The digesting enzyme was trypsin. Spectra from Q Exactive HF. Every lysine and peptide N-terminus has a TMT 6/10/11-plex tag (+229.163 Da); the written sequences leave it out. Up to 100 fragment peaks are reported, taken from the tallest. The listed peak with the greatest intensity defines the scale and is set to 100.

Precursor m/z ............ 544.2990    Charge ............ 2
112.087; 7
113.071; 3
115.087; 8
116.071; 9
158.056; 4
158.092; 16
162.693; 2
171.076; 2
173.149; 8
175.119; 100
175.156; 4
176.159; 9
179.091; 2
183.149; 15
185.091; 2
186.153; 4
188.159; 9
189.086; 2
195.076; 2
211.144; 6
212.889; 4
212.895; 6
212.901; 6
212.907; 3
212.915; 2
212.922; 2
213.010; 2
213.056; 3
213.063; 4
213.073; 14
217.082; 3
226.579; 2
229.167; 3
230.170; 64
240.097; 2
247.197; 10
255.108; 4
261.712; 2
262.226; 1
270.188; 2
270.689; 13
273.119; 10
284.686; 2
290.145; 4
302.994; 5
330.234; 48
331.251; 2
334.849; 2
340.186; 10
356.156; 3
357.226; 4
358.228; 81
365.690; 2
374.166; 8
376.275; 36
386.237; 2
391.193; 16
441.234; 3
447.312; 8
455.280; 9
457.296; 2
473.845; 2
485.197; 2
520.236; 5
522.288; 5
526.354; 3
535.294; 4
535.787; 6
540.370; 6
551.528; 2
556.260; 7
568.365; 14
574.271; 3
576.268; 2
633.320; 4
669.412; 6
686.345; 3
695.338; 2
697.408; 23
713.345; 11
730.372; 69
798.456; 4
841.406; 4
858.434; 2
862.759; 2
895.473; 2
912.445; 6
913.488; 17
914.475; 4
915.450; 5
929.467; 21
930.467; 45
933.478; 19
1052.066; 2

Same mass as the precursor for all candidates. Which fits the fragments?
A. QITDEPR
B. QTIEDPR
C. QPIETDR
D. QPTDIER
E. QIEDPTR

C, namely QPIETDR. Matched b and y fragment ions: 5 for A, 5 for B, 13 for C, 7 for D and 5 for E.

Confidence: secure, 99%
Assignments: 112.09 imm(R-NH3), 158.09 y1-NH3, 175.12 y1, 183.15 internal PI-CO, 189.09 internal TD-CO, 211.14 internal PI, 217.08 internal TD, 230.17 cleaved tag, 273.12 y2-NH3, 290.15 y2, 330.23 a1, 340.19 internal PIE, 358.23 b1, 365.69 y6^2+, 374.17 y3-NH3, 391.19 y3, 441.23 internal PIET, 455.28 b2, 520.24 y4, 535.29 precursor-H2O^2+, 535.79 precursor-NH3^2+, 540.37 a3, 556.26 internal PIETD, 568.37 b3, 633.32 y5, 669.41 a4, 697.41 b4, 713.35 y6-NH3, 730.37 y6, 798.46 b5, 895.47 b6-H2O, 913.49 b6